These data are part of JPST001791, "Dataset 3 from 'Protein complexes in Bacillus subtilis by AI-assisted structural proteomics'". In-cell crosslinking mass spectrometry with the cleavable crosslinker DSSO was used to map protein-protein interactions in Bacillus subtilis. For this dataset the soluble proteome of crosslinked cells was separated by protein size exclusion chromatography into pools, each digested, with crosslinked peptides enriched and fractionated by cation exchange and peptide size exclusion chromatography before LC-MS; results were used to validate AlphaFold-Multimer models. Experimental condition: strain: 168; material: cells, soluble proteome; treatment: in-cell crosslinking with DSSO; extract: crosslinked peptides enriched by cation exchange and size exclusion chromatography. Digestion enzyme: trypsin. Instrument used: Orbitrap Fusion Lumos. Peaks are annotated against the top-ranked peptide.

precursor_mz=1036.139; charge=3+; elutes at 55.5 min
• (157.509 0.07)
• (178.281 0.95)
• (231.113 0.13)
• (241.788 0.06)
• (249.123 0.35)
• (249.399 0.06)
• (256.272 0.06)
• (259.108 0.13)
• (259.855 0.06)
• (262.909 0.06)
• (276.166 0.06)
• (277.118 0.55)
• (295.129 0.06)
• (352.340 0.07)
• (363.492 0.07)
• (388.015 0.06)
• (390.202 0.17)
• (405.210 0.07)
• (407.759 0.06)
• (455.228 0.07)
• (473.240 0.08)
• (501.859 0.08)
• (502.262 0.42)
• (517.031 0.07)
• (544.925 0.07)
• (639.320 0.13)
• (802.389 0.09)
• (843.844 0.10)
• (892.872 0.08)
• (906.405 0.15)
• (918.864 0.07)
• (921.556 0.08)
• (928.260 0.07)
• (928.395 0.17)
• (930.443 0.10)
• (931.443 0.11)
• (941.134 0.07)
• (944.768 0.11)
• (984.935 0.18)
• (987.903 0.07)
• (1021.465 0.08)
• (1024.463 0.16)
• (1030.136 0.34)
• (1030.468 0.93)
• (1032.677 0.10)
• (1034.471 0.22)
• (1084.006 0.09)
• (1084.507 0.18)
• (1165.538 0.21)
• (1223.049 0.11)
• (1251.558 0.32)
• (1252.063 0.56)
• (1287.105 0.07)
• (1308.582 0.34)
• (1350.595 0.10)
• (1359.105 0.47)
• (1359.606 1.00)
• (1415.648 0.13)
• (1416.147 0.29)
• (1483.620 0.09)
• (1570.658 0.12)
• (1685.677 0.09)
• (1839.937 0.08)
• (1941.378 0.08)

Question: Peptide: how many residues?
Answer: 27 amino acid residues.

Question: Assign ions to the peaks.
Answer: a2 249.123, b2-18 259.108, y2 276.166, b2 277.118, b3 390.202, y3 405.210, b4-18 473.240, y4 502.262, y5 639.320, y6 802.389, y15^2 892.872, y24^3 906.405, y16^2 928.395, y7 930.443, y7 isotope 931.443, y17^2 984.935, b9-18 1021.465, prec-18^3 1030.136, prec-17^3 1030.468, y18^2 1034.471, y19^2 1084.006, y19^2 isotope 1084.507, y20^2 1165.538, y21^2 1223.049, y22^2 1251.558, y22^2 isotope 1252.063, y23^2 1308.582, y24-17^2 1350.595, y24^2 1359.105, y24^2 isotope 1359.606, y25^2 1415.648, y25^2 isotope 1416.147, y12 1483.620, y13 1570.658, y14 1685.677

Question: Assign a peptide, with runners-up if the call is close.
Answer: EFITNGDYVVLAVDSHDEGDQYHPETR
Est. probability: 99%